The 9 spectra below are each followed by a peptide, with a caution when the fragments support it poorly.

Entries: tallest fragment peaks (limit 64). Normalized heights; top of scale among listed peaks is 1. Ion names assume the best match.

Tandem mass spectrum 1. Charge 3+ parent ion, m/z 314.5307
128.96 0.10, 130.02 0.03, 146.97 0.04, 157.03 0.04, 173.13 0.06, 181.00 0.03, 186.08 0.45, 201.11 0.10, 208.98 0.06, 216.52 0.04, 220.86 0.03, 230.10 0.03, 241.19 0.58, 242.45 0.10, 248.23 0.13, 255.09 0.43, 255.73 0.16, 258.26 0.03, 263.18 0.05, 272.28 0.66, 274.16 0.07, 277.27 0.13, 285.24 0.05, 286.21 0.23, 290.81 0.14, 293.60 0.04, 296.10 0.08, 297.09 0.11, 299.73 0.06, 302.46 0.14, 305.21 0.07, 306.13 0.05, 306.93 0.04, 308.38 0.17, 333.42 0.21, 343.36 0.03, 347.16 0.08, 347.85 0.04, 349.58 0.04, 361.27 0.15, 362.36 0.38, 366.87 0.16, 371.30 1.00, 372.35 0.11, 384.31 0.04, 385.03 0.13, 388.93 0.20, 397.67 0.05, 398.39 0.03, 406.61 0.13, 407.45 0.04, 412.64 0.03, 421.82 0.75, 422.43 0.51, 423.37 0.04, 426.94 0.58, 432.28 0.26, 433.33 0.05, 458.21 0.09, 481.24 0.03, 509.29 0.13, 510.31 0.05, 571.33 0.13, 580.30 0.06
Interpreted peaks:
m/z 274.16: y2
m/z 186.08: y3++
m/z 421.82: y7++
m/z 201.11: b2
m/z 458.21: b4
m/z 571.33: b5
m/z 286.21: b5++
m/z 277.27: b5-H2O++
m/z 173.13: a2
m/z 371.30: y3 or y6++
Peptide call: VTEKIPVR
Confidence in the match: strong, 90%
Alternative assignments: QIKPNLTK (very weak, 10%)

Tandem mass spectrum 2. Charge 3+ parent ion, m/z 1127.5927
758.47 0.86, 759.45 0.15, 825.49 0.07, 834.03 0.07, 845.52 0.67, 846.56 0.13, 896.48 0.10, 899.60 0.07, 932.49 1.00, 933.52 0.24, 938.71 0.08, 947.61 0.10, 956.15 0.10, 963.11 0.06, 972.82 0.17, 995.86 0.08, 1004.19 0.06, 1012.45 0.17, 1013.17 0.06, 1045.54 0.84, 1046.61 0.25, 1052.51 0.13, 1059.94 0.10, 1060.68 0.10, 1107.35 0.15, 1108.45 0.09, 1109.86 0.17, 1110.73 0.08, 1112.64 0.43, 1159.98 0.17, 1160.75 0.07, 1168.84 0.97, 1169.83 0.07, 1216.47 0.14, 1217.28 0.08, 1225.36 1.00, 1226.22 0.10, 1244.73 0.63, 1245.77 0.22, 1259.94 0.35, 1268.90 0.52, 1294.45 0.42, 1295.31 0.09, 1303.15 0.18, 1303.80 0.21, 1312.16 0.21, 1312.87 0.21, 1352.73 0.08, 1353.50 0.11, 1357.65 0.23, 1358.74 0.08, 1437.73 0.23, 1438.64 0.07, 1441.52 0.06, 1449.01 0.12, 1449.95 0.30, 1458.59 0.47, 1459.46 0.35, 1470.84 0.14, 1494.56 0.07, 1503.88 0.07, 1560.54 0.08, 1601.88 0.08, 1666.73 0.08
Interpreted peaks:
m/z 899.60: y8
m/z 972.82: y17++
m/z 1225.36: y22++
m/z 1268.90: y23++
m/z 845.52: b7
m/z 932.49: b8
m/z 1437.73: b13
m/z 1012.45: y9-H2O
m/z 846.56: b7 M+1
m/z 933.52: b8 M+1
m/z 1438.64: b13 M+1
Peptide call: MFPTIRVSFSGVDPEAKYIVLMDIVPVDNK
Confidence in the match: strong, 90%
Alternative assignments: none

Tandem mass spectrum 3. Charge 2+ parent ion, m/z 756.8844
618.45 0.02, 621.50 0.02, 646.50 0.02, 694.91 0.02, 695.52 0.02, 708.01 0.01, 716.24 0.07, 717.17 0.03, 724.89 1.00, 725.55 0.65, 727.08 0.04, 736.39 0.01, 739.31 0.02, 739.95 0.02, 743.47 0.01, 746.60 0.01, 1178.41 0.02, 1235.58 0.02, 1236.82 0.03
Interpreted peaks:
m/z 621.50: b12++
m/z 618.45: b7-NH3
Peptide call: GRPGPVAGHHQM[Oxidation]PR
Confidence in the match: weak, 60%
Alternative assignments: none

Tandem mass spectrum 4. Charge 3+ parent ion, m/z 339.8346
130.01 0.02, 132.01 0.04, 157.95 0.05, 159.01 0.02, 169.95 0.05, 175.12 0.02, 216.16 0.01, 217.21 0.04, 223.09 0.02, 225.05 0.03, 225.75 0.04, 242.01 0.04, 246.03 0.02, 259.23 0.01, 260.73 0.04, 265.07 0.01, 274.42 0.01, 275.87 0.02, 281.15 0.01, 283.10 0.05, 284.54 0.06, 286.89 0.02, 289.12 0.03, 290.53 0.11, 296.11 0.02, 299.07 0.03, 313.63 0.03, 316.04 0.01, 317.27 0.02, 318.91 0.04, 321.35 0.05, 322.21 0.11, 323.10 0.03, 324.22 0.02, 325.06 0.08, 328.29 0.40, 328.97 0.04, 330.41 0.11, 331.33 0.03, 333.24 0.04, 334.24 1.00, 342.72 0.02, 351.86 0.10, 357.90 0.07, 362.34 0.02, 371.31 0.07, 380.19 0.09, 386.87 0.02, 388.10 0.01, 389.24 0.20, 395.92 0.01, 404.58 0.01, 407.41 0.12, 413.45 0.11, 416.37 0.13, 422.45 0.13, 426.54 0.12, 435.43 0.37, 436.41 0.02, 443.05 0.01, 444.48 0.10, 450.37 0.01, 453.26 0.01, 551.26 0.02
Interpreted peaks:
m/z 322.21: y2
m/z 351.86: y5++
m/z 416.37: y6++
m/z 422.45: b6++
m/z 407.41: y6-H2O++
m/z 413.45: b6-H2O++
m/z 334.24: parent-H2O+++
Peptide call: WEHDKFR
Confidence in the match: very strong, 99%
Alternative assignments: none

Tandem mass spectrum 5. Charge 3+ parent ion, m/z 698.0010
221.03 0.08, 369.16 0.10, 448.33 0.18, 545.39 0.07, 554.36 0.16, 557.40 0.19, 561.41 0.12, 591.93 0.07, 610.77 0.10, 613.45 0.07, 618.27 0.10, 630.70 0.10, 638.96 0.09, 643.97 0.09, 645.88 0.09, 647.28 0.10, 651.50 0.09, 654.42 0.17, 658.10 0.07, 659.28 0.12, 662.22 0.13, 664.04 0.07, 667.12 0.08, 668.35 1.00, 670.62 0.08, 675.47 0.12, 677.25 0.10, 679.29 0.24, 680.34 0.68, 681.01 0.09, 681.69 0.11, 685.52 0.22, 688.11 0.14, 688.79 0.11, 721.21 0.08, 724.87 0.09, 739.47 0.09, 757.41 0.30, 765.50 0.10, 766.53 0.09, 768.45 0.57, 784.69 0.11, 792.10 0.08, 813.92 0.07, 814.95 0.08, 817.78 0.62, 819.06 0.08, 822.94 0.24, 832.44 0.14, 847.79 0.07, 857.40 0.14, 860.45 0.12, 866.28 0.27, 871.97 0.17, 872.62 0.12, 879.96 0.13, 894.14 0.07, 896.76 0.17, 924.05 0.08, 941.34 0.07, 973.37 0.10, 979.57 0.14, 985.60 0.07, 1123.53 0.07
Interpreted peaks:
m/z 448.33: y4
m/z 561.41: y5
m/z 979.57: y8
m/z 554.36: y9++
m/z 610.77: y10++
m/z 668.35: y11++
m/z 724.87: y12++
m/z 768.45: y13++
m/z 832.44: y14++
m/z 757.41: b7
m/z 872.62: b8
m/z 985.60: b9
m/z 822.94: b14++
m/z 924.05: b16++
m/z 545.39: y9-H2O++
m/z 739.47: b7-H2O
m/z 813.92: b14-H2O++
m/z 557.40: b5 or b10++
Peptide call: SLDIQSLDIQC[Carbamidomethyl]EELSDAR
Confidence in the match: very strong, 99%
Alternative assignments: none

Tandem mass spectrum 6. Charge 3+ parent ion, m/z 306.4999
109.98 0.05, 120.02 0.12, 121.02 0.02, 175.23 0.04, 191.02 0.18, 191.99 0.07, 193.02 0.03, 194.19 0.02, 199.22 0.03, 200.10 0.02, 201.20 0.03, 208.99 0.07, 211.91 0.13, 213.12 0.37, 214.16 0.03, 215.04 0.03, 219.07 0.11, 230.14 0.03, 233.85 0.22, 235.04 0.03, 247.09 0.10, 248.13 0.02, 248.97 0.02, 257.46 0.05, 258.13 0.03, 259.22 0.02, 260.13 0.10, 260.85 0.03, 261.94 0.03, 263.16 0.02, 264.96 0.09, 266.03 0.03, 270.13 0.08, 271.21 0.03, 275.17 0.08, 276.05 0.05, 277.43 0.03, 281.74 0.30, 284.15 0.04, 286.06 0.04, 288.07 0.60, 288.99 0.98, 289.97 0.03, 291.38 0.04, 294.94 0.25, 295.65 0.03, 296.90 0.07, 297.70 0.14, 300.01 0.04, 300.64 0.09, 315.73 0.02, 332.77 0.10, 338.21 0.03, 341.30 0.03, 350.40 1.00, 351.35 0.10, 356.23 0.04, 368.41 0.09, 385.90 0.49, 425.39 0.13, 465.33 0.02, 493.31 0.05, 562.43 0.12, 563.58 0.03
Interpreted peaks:
m/z 175.23: y1
m/z 288.07: y2
m/z 425.39: y3
m/z 213.12: y3++
m/z 562.43: y4
m/z 281.74: y4++
m/z 350.40: y5++
m/z 385.90: y6++
m/z 219.07: b2
m/z 356.23: b3
m/z 493.31: b4
m/z 247.09: b4++
m/z 270.13: y2-H2O
m/z 191.02: a2
m/z 300.64: parent-H2O+++
m/z 120.02: imm. F
m/z 563.58: y4 M+1
Peptide call: FAHHHLR
Confidence in the match: very strong, 99%
Alternative assignments: none

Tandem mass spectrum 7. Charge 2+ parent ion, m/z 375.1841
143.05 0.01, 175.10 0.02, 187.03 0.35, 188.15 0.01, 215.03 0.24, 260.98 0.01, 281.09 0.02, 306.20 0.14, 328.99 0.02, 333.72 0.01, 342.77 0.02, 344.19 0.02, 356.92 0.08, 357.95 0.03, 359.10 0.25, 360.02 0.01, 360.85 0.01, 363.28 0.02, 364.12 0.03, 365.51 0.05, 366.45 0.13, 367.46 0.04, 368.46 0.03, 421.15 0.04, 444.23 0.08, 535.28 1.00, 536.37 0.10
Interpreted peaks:
m/z 175.10: y1
m/z 306.20: y2
m/z 187.03: b2
m/z 444.23: b5
m/z 366.45: parent-H2O++
Peptide call: EGGISMR
Confidence in the match: strong, 90%
Alternative assignments: none

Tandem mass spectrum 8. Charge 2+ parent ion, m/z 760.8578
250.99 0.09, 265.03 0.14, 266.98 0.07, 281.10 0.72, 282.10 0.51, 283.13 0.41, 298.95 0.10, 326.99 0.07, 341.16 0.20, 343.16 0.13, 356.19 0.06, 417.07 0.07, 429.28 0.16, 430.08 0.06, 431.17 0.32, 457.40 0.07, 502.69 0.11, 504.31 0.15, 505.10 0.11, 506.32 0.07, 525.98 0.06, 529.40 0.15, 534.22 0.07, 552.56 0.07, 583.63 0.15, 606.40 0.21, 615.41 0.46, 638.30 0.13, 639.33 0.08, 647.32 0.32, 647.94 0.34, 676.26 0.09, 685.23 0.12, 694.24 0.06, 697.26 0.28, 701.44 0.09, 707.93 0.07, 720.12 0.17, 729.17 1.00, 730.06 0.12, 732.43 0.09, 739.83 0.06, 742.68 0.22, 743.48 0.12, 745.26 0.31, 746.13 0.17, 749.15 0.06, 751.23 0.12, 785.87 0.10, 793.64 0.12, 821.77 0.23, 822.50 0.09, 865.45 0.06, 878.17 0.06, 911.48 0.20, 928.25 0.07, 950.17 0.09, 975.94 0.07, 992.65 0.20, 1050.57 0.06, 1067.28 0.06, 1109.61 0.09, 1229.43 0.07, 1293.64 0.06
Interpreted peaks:
m/z 529.40: y4
m/z 1293.64: y10
m/z 647.32: y10++
m/z 583.63: b5
m/z 992.65: b8
m/z 1050.57: y8-NH3
Peptide call: VKPEEM[Oxidation]M[Oxidation]DERPK
Confidence in the match: strong, 90%
Alternative assignments: none

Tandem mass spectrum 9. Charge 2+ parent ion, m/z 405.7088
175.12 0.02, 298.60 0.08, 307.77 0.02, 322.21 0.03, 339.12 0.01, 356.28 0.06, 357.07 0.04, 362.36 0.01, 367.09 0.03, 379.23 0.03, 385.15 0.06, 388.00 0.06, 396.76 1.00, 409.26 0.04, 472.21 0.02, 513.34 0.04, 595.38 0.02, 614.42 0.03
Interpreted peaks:
m/z 175.12: y1
m/z 322.21: y2
m/z 409.26: y3
m/z 385.15: b4-NH3
m/z 472.21: b5-NH3
m/z 396.76: parent-H2O++
Peptide call: QSSVSFR
Confidence in the match: moderate, 80%
Alternative assignments: none

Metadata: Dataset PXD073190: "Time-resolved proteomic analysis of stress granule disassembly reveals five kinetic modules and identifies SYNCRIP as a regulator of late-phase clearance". organism=Homo sapiens. Enzyme: trypsin. The instrument in this experiment was LTQ Orbitrap; ions were fragmented by CID. Fragment tolerance: 0.5 m/z.